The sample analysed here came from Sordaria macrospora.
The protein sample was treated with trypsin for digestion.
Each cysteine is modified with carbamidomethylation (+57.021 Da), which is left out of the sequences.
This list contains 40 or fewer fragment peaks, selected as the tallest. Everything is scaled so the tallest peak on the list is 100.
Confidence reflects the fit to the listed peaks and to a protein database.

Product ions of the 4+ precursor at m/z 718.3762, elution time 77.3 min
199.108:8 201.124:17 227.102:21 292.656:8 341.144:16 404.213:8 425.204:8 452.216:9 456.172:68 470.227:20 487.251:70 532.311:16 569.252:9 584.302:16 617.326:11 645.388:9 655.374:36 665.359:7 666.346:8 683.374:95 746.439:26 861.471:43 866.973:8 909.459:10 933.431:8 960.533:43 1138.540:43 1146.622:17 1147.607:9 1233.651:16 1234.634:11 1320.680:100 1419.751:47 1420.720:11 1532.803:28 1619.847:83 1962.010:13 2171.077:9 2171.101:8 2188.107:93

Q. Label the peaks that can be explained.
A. 199.11 internal PE-CO | 201.12 internal LS | 227.10 internal PE | 292.66 b5++ | 341.14 internal PEN | 404.21 y3+ | 456.17 internal PEND | 470.23 b4-NH3+ | 487.25 b4+ | 532.31 y4+ | 569.25 internal PENDL | 584.30 b5+ | 617.33 y10++ | 645.39 y5+ | 655.37 a6+ | 665.36 b6-H2O+ | 666.35 b6-NH3+ | 683.37 b6+ | 746.44 y6+ | 861.47 y7+ | 866.97 y15++ | 909.46 b8+ | 960.53 y8+ | 1138.54 b10+ | 1146.62 y9+ | 1233.65 y10+ | 1320.68 y11+ | 1419.75 y12+ | 1532.80 y13+ | 1619.85 y14+ | 1962.01 y17+ | 2171.08 y19-NH3+ | 2188.11 y19+

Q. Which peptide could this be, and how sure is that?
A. KTEQPVPENDLSLVSSWVDTLKQEK, probability 0.99

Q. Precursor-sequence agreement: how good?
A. Error in ppm: +1.7 (calculated m/z 718.3750).

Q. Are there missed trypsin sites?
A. missed=2; after K1 and K22.

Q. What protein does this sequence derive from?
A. non-specific serine/threonine protein kinase (SMACR_05353, A0A8S8ZZ01), residues 165 to 189.